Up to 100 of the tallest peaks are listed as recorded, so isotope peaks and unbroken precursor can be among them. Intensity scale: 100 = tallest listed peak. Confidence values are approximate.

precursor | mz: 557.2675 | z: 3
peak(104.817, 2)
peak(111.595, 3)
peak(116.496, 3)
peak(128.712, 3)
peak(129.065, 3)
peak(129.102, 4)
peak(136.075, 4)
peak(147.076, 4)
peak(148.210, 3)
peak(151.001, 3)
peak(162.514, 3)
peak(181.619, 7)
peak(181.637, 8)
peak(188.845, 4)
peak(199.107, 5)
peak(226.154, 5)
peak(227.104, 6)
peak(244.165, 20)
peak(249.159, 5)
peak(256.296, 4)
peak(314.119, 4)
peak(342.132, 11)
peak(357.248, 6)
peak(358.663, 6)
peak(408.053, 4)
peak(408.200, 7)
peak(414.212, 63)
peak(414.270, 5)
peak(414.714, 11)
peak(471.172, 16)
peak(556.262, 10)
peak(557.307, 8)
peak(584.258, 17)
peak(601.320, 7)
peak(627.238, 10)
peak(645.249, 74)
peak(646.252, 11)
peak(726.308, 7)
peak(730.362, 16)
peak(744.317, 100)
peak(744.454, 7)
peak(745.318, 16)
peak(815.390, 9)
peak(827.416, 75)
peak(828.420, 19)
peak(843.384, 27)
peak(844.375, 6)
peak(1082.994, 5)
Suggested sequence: EDREDVVPEDELPK (high, 99%)
Mods: none | Share of listed intensity explained: 82% | Bonds covered: 7 of 13 | From protein: AT2G34560 protein (CCP1, B9DGC0) | Peptide ends: one end was not made by the enzyme | Residues the ladder does not order: E1-D5, D10-E11, P13-K14
Interpreted peaks:
129.10	y1-18
199.11	int. PE-28
226.15	y2-18
227.10	int. PE
244.17	y2
314.12	b5-18^2
342.13	int. PED
357.25	y3
414.21	y7^2
414.71	y7^2 13C
471.17	int. PEDE
584.26	int. PEDEL
601.32	y5
627.24	b5-18
645.25	b5
646.25	b5 13C
726.31	b6-18
730.36	y6
744.32	b6
745.32	b6 13C
815.39	a7
827.42	y7
828.42	y7 13C
843.38	b7

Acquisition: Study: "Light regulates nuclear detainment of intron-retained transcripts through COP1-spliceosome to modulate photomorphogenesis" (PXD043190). The sample was prepared from Arabidopsis thaliana. Sample details: genotype: DCS1 overexpression (YFP tag); treatment: immunoprecipitation bait DCS1 (YFP tag). The sample was digested using trypsin. Mass spectrometer Orbitrap Fusion, fragmentation HCD.